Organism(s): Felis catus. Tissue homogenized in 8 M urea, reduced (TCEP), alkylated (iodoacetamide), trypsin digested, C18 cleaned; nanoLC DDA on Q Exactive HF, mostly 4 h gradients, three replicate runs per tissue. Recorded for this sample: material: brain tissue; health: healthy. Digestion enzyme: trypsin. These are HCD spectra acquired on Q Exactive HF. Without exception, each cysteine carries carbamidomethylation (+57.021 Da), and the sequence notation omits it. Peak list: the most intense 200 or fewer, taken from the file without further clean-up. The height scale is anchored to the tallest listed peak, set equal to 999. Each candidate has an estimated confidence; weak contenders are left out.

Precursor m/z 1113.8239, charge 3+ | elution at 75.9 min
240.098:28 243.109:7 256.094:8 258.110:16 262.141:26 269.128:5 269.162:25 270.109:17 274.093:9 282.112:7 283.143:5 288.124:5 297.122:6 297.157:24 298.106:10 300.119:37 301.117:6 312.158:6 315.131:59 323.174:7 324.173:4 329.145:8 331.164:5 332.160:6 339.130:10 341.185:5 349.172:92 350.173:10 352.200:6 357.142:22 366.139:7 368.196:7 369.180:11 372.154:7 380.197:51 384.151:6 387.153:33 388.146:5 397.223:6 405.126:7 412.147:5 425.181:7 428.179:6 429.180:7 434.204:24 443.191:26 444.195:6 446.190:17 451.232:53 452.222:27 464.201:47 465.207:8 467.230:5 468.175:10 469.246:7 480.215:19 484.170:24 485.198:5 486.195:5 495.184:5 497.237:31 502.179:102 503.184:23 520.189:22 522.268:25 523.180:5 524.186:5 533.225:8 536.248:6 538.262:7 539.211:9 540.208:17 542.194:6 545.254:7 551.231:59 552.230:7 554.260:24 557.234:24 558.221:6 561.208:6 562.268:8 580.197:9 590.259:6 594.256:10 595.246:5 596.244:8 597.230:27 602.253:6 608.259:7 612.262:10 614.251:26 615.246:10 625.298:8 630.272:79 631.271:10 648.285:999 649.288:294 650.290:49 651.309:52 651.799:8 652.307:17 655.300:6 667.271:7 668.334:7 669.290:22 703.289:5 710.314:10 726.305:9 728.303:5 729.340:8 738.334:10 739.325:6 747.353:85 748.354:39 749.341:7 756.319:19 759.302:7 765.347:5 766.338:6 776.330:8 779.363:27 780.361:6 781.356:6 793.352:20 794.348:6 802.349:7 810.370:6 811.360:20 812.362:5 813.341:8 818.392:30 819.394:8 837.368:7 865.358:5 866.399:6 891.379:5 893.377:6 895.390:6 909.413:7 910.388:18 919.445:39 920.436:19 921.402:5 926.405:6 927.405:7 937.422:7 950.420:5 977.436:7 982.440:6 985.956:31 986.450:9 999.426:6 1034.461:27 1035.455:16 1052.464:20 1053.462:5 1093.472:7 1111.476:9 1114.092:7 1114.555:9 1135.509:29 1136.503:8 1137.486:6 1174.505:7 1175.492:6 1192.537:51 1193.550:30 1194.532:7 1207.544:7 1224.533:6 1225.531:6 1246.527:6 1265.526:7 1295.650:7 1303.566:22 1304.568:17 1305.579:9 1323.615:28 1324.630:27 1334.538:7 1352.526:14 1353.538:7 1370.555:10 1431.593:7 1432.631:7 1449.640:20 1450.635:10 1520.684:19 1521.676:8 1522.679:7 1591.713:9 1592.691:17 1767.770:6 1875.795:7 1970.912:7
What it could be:
1. NAEQNGPVDGQGDSPGPQAAEQGTDTAVPSDSDK (high)
Mods: none
Molecular formula: C133H207N41O60
Calculated monoisotopic mass: 3338.4407 Da
Mass error: +2.7 ppm
Explained intensity: 74%
Bonds covered: 21 of 33
Stretches of unproven order: N1-E3, P7-V8, D9-S14, G16-Q18, E21-Q22, D33-K34
Matched peaks: 648.285 is y6; 649.288 is y6 13C; 502.179 is int. PSDSD; 349.172 is y3; 747.353 is y7; 630.272 is y6-H2O; 315.131 is b3; 551.231 is y5; 451.232 is int. PGPQA; 380.197 is int. PGPQ; 1192.537 is y12; 650.290 is y6 13C2; 464.201 is y4; 919.445 is y9; 748.354 is y7 13C; 300.119 is int. DSP; 387.153 is int. PSDS; 985.956 is y20++; 497.237 is int. PVDGQ; 1193.550 is y12 13C; 818.392 is y8; 1135.509 is y11; 240.098 is int. EQ-H2O; 1034.461 is y10; 597.230 is b6-NH3; 262.141 is y2; 443.191 is b4; 614.251 is b6; 522.268 is int. PGPQAA; 297.157 is int. PQA; 557.234 is b5; 554.260 is int. PVDGQG; 503.184 is int. PSDSD 13C; 1303.566 is y13-NH3; 357.142 is int. GDSP; 793.352 is b8-NH3; 1449.640 is y14; 1520.684 is y15; 446.190 is y4-H2O; 1304.568 is y13-NH3 13C; 540.208 is b5-NH3; 258.110 is int. EQ; 1352.526 is b14-NH3; 369.180 is int. GPVD; 631.271 is y6-H2O 13C; 1450.635 is y14 13C; 298.106 is b3-NH3; 350.173 is y3 13C; 1305.579 is y13-NH3 13C2; 986.450 is y20++ 13C; 1591.713 is y16; 329.145 is int. AEQ; 533.225 is y5-H2O; 1521.676 is y15 13C; 651.799 is y13-H2O++; 1136.503 is y11 13C; 596.244 is b6-H2O; 819.394 is y8 13C; 729.340 is y7-H2O; 625.298 is int. PQAAEQ; 465.207 is y4 13C; 243.109 is int. QN; 977.436 is y20-NH3++; 368.196 is int. NGPV; 282.112 is int. DSP-H2O; 1093.472 is b11-NH3; 1353.538 is b14-NH3 13C; 1432.631 is y14-NH3; 372.154 is int. EQN; 937.422 is y19++; 1970.912 is y20; 405.126 is int. SDSD; 552.230 is y5 13C; 425.181 is b4-H2O; 1522.679 is y15 13C2; 794.348 is b8-NH3 13C; 810.370 is b8; 312.158 is int. PVD; 301.117 is int. DGQ; 297.122 is b3-H2O; 444.195 is b4 13C; 388.146 is int. QGDS; 283.143 is int. GPQ; 331.164 is y3-H2O